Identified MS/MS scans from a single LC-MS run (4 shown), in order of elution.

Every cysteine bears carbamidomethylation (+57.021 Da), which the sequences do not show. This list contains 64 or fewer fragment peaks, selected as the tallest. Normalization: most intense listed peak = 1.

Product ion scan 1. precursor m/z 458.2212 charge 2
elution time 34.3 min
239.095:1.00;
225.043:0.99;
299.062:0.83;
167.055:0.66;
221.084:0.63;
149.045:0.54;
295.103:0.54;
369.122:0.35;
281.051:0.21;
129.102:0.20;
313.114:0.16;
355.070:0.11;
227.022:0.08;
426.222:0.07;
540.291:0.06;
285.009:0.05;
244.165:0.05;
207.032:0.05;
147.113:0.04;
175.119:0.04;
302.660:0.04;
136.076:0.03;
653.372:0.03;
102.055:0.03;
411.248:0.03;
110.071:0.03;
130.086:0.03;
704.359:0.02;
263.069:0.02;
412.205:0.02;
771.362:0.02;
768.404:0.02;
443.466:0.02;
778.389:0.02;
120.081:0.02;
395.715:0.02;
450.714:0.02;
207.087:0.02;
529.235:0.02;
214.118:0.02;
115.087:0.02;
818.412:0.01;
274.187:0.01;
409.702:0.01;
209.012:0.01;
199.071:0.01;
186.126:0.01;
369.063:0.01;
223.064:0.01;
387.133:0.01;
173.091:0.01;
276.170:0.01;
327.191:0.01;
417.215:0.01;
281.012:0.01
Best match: M[Oxidation]DIEHVR (probable, 90%)
Annotated peaks:
239.095:1.00 (unassigned);
225.043:0.99 (unassigned);
299.062:0.83 (unassigned);
167.055:0.66 (unassigned);
221.084:0.63 (unassigned);
149.045:0.54 (unassigned);
295.103:0.54 (unassigned);
369.122:0.35 (unassigned);
281.051:0.21 (unassigned);
129.102:0.20 (unassigned);
313.114:0.16 (unassigned);
355.070:0.11 (unassigned);
227.022:0.08 (unassigned);
426.222:0.07 (prec-CH4SO++);
540.291:0.06 (y4);
285.009:0.05 (unassigned);
244.165:0.05 (unassigned);
207.032:0.05 (unassigned);
147.113:0.04 (unassigned);
175.119:0.04 (y1);
302.660:0.04 (unassigned);
136.076:0.03 (unassigned);
653.372:0.03 (y5);
102.055:0.03 (imm(E));
411.248:0.03 (y3);
110.071:0.03 (imm(H));
130.086:0.03 (unassigned);
704.359:0.02 (unassigned);
263.069:0.02 (b2);
412.205:0.02 (unassigned);
771.362:0.02 (unassigned);
768.404:0.02 (y6);
443.466:0.02 (unassigned);
778.389:0.02 (unassigned);
120.081:0.02 (unassigned);
395.715:0.02 (unassigned);
450.714:0.02 (unassigned);
207.087:0.02 (unassigned);
529.235:0.02 (unassigned);
214.118:0.02 (unassigned);
115.087:0.02 (unassigned);
818.412:0.01 (unassigned);
274.187:0.01 (y2);
409.702:0.01 (unassigned);
209.012:0.01 (unassigned);
199.071:0.01 (b2-CH4SO);
186.126:0.01 (unassigned);
369.063:0.01 (unassigned);
223.064:0.01 (unassigned);
387.133:0.01 (unassigned);
173.091:0.01 (unassigned);
276.170:0.01 (unassigned);
327.191:0.01 (y5++);
417.215:0.01 (unassigned);
281.012:0.01 (unassigned)

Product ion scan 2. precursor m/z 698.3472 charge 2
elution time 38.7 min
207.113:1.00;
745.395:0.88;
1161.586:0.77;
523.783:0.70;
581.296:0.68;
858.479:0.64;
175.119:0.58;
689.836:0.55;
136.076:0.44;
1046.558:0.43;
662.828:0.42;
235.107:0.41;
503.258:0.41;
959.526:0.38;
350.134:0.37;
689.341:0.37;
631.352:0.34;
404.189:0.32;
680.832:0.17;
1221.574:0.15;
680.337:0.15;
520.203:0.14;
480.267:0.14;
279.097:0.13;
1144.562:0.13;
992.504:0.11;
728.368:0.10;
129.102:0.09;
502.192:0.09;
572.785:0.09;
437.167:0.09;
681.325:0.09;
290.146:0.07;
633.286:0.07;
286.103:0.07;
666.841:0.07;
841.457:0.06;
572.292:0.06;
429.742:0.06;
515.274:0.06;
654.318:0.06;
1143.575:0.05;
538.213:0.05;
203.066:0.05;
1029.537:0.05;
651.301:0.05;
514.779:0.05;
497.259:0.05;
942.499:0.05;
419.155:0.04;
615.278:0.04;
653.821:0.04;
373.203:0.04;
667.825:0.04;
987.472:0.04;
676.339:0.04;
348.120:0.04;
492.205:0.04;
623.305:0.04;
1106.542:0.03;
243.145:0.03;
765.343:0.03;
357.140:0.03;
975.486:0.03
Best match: AYDSTLNKVNDR (confident, 99%)
Annotated peaks:
207.113:1.00 (a2);
745.395:0.88 (y6);
1161.586:0.77 (y10);
523.783:0.70 (y9++);
581.296:0.68 (y10++);
858.479:0.64 (y7);
175.119:0.58 (y1);
689.836:0.55 (prec-NH3++);
136.076:0.44 (imm(Y));
1046.558:0.43 (y9);
662.828:0.42 (y11++);
235.107:0.41 (b2);
503.258:0.41 (y4);
959.526:0.38 (y8);
350.134:0.37 (b3);
689.341:0.37 (prec-H2O++);
631.352:0.34 (y5);
404.189:0.32 (y3);
680.832:0.17 (unassigned);
1221.574:0.15 (b11);
680.337:0.15 (unassigned);
520.203:0.14 (b5-H2O);
480.267:0.14 (y8++);
279.097:0.13 (YD internal);
1144.562:0.13 (y10-NH3);
992.504:0.11 (b9);
728.368:0.10 (y6-NH3);
129.102:0.09 (unassigned);
502.192:0.09 (unassigned);
572.785:0.09 (y10-NH3++);
437.167:0.09 (b4);
681.325:0.09 (unassigned);
290.146:0.07 (y2);
633.286:0.07 (b6-H2O);
286.103:0.07 (unassigned);
666.841:0.07 (unassigned);
841.457:0.06 (y7-NH3);
572.292:0.06 (y10-H2O++);
429.742:0.06 (y7++);
515.274:0.06 (y9-NH3++);
654.318:0.06 (y11-NH3++);
1143.575:0.05 (y10-H2O);
538.213:0.05 (b5);
203.066:0.05 (DS internal);
1029.537:0.05 (y9-NH3);
651.301:0.05 (b6);
514.779:0.05 (y9-H2O++);
497.259:0.05 (unassigned);
942.499:0.05 (y8-NH3);
419.155:0.04 (b4-H2O);
615.278:0.04 (unassigned);
653.821:0.04 (y11-H2O++);
373.203:0.04 (y6++);
667.825:0.04 (unassigned);
987.472:0.04 (unassigned);
676.339:0.04 (unassigned);
348.120:0.04 (unassigned);
492.205:0.04 (unassigned);
623.305:0.04 (a6);
1106.542:0.03 (b10);
243.145:0.03 (NK internal);
765.343:0.03 (b7);
357.140:0.03 (unassigned);
975.486:0.03 (b9-NH3)

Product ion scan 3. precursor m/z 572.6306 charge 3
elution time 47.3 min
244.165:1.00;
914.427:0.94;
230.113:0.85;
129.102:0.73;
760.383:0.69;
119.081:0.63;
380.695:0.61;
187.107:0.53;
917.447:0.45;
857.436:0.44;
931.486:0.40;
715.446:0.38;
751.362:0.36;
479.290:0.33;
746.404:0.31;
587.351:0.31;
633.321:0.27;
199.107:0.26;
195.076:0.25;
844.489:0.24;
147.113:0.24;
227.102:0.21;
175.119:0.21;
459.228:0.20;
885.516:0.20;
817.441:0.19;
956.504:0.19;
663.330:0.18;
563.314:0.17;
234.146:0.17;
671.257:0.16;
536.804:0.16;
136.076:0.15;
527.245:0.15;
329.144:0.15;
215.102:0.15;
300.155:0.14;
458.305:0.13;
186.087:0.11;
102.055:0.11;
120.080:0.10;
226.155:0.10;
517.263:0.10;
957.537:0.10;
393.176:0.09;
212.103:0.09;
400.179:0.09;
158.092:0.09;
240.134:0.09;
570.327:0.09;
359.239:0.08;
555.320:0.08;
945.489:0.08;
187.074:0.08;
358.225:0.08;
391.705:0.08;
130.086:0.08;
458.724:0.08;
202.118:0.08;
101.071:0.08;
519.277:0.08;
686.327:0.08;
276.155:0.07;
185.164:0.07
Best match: KAEAGLTEGVPGASVDSK (probable, 90%)
Annotated peaks:
244.165:1.00 (unassigned);
914.427:0.94 (unassigned);
230.113:0.85 (unassigned);
129.102:0.73 (y1-H2O);
760.383:0.69 (y8);
119.081:0.63 (unassigned);
380.695:0.61 (y8++);
187.107:0.53 (unassigned);
917.447:0.45 (unassigned);
857.436:0.44 (b9);
931.486:0.40 (unassigned);
715.446:0.38 (unassigned);
751.362:0.36 (unassigned);
479.290:0.33 (unassigned);
746.404:0.31 (unassigned);
587.351:0.31 (unassigned);
633.321:0.27 (unassigned);
199.107:0.26 (unassigned);
195.076:0.25 (unassigned);
844.489:0.24 (unassigned);
147.113:0.24 (y1);
227.102:0.21 (unassigned);
175.119:0.21 (unassigned);
459.228:0.20 (unassigned);
885.516:0.20 (unassigned);
817.441:0.19 (unassigned);
956.504:0.19 (b10);
663.330:0.18 (y7);
563.314:0.17 (unassigned);
234.146:0.17 (y2);
671.257:0.16 (unassigned);
536.804:0.16 (unassigned);
136.076:0.15 (unassigned);
527.245:0.15 (unassigned);
329.144:0.15 (unassigned);
215.102:0.15 (unassigned);
300.155:0.14 (unassigned);
458.305:0.13 (unassigned);
186.087:0.11 (unassigned);
102.055:0.11 (imm(E));
120.080:0.10 (unassigned);
226.155:0.10 (unassigned);
517.263:0.10 (y5-H2O);
957.537:0.10 (unassigned);
393.176:0.09 (unassigned);
212.103:0.09 (unassigned);
400.179:0.09 (unassigned);
158.092:0.09 (unassigned);
240.134:0.09 (unassigned);
570.327:0.09 (b6);
359.239:0.08 (unassigned);
555.320:0.08 (unassigned);
945.489:0.08 (unassigned);
187.074:0.08 (unassigned);
358.225:0.08 (unassigned);
391.705:0.08 (b8-H2O++);
130.086:0.08 (y1-NH3);
458.724:0.08 (unassigned);
202.118:0.08 (unassigned);
101.071:0.08 (unassigned);
519.277:0.08 (unassigned);
686.327:0.08 (unassigned);
276.155:0.07 (unassigned);
185.164:0.07 (unassigned)
Probable co-eluting peptide: DVNALNGESVK, charge 2, m/z 573.29; its peaks: 215.102 -> b2, 329.144 -> b3, 400.179 -> b4, 519.277 -> y5, 633.321 -> y6, 746.404 -> y7, 817.441 -> y8, 931.486 -> y9

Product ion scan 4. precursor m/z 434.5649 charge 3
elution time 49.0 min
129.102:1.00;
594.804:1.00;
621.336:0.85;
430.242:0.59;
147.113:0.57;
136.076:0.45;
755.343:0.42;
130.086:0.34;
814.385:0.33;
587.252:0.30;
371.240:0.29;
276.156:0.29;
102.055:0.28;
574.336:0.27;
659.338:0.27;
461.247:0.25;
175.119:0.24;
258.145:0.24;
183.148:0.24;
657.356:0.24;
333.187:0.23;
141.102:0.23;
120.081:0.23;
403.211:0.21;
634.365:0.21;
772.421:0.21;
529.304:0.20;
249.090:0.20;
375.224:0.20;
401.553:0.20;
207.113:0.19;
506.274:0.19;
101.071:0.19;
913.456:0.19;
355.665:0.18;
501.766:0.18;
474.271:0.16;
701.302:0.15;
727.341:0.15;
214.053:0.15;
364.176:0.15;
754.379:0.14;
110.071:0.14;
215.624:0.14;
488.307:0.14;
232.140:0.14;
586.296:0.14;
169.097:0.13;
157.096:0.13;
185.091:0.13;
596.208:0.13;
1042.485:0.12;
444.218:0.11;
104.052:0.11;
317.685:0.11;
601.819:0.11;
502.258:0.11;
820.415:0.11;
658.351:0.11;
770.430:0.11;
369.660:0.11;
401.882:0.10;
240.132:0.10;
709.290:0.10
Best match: LWRDNELVEK (confident, 99%)
Annotated peaks:
129.102:1.00 (y1-H2O);
594.804:1.00 (y9++);
621.336:0.85 (unassigned);
430.242:0.59 (unassigned);
147.113:0.57 (y1);
136.076:0.45 (unassigned);
755.343:0.42 (unassigned);
130.086:0.34 (y1-NH3);
814.385:0.33 (b6);
587.252:0.30 (unassigned);
371.240:0.29 (unassigned);
276.156:0.29 (y2);
102.055:0.28 (imm(E));
574.336:0.27 (unassigned);
659.338:0.27 (unassigned);
461.247:0.25 (unassigned);
175.119:0.24 (unassigned);
258.145:0.24 (y2-H2O);
183.148:0.24 (unassigned);
657.356:0.24 (unassigned);
333.187:0.23 (unassigned);
141.102:0.23 (unassigned);
120.081:0.23 (unassigned);
403.211:0.21 (unassigned);
634.365:0.21 (unassigned);
772.421:0.21 (unassigned);
529.304:0.20 (unassigned);
249.090:0.20 (unassigned);
375.224:0.20 (y3);
401.553:0.20 (unassigned);
207.113:0.19 (unassigned);
506.274:0.19 (unassigned);
101.071:0.19 (unassigned);
913.456:0.19 (unassigned);
355.665:0.18 (unassigned);
501.766:0.18 (y8++);
474.271:0.16 (unassigned);
701.302:0.15 (unassigned);
727.341:0.15 (unassigned);
214.053:0.15 (unassigned);
364.176:0.15 (unassigned);
754.379:0.14 (unassigned);
110.071:0.14 (unassigned);
215.624:0.14 (unassigned);
488.307:0.14 (y4);
232.140:0.14 (unassigned);
586.296:0.14 (y9-NH3++);
169.097:0.13 (unassigned);
157.096:0.13 (unassigned);
185.091:0.13 (unassigned);
596.208:0.13 (unassigned);
1042.485:0.12 (unassigned);
444.218:0.11 (unassigned);
104.052:0.11 (unassigned);
317.685:0.11 (unassigned);
601.819:0.11 (unassigned);
502.258:0.11 (unassigned);
820.415:0.11 (unassigned);
658.351:0.11 (unassigned);
770.430:0.11 (unassigned);
369.660:0.11 (unassigned);
401.882:0.10 (unassigned);
240.132:0.10 (unassigned);
709.290:0.10 (unassigned)

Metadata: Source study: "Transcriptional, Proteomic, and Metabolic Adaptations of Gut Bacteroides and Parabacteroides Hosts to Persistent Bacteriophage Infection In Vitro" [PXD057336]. Proteins were digested with trypsin. Setup: Orbitrap Exploris 480, HCD.